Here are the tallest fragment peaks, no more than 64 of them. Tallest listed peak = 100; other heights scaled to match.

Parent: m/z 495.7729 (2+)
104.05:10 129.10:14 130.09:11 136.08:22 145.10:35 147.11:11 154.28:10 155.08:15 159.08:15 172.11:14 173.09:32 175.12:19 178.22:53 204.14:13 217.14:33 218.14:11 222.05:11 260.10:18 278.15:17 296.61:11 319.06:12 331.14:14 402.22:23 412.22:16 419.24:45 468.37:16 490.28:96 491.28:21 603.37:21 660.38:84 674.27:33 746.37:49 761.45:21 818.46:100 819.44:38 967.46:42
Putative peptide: ATGTGIAPFR (almost certain)
Chemical formula: C44H71N13O13 | Calculated mass: 989.5294 Da | Explained intensity: 50% | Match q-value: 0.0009 | Precursor neutral mass: 989.531 Da | Order taken from the database: A1-T2, P8-F9
Peak labels:
* 818.46 = y8
* 490.28 = y4
* 660.38 = y6
* 419.24 = y3
* 145.10 = a2
* 173.09 = b2
* 402.22 = y3-NH3
* 603.37 = y5
* 761.45 = y7
* 175.12 = y1
* 159.08 = int TG
* 155.08 = b2-H2O

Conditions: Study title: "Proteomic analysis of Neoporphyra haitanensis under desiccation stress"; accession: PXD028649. The sample was sourced from Pyropia haitanensis. Digestion: trypsin. Instrument used: Orbitrap Fusion Lumos. Fragmentation used: HCD.